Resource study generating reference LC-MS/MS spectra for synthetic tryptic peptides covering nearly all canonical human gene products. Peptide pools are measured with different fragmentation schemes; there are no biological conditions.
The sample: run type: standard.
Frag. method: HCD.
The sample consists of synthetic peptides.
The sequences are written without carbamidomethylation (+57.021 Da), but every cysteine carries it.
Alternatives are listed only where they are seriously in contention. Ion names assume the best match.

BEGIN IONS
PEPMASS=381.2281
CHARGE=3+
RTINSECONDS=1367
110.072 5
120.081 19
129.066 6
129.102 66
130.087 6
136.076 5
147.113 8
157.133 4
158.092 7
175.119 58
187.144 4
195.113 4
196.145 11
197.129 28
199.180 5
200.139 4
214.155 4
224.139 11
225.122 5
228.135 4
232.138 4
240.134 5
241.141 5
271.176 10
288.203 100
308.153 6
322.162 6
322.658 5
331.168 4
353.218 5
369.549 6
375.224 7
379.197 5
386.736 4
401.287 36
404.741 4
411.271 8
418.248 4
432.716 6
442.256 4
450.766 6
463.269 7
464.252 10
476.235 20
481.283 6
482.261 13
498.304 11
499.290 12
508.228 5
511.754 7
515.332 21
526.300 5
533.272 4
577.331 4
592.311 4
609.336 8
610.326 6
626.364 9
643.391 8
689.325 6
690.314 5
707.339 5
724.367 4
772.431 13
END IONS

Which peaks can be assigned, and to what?
y_1 +R at 175.12 | y_2 +I at 288.20 | y_3 +I at 401.29 | y_4 +N at 515.33 | y_5 +Q at 643.39 | y_6 +E at 772.43 | y_7^2 +K at 450.77 | b_4 at 499.29 | y_1-NH3 at 158.09 | y_2-NH3 at 271.18 | y_4-NH3 at 498.30 | y_5-NH3 at 626.36 | y_7-NH3^2 at 442.26 | b_2-H2O at 224.14 | b_2-NH3 at 225.12 | b_3-NH3 at 353.22 | b_4-NH3 at 482.26 | b_4-H2O^2 at 241.14 | b_5-H2O at 609.34 | b_5-NH3 at 610.33 | b_6-NH3 at 724.37 | a_2 at 214.16 | parent-H2O^3 at 375.22 | NI-CO internal at 200.14 | NI internal at 228.14

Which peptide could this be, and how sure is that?
QLKEQNIIR (99%)